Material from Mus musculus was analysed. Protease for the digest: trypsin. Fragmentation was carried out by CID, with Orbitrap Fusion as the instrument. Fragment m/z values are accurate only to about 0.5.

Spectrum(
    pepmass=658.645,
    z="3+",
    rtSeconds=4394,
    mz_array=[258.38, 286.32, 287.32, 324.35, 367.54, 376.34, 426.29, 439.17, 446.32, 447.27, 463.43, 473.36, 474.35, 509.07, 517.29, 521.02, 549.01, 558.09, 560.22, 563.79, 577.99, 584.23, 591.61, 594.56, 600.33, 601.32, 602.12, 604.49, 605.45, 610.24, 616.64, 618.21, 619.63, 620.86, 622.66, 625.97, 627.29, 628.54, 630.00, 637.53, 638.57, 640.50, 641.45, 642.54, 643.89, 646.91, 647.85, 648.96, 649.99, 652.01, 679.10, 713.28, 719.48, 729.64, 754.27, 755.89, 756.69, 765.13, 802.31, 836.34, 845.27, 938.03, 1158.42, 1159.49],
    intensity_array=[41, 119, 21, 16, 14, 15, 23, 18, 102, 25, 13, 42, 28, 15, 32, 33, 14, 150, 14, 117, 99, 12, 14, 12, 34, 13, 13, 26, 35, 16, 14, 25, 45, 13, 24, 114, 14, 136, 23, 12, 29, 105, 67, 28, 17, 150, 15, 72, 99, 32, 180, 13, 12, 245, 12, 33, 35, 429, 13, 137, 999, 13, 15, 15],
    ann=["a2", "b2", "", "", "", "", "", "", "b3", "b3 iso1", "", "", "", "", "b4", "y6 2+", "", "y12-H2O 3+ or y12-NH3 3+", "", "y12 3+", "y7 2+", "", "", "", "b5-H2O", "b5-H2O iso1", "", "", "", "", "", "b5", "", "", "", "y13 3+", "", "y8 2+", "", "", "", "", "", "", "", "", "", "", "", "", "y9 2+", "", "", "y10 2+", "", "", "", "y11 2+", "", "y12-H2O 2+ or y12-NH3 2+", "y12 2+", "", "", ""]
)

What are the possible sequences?
VWC[Carbamidomethyl]ATTTNYDDDRK[TMT6plex]
Chance of being right: 99%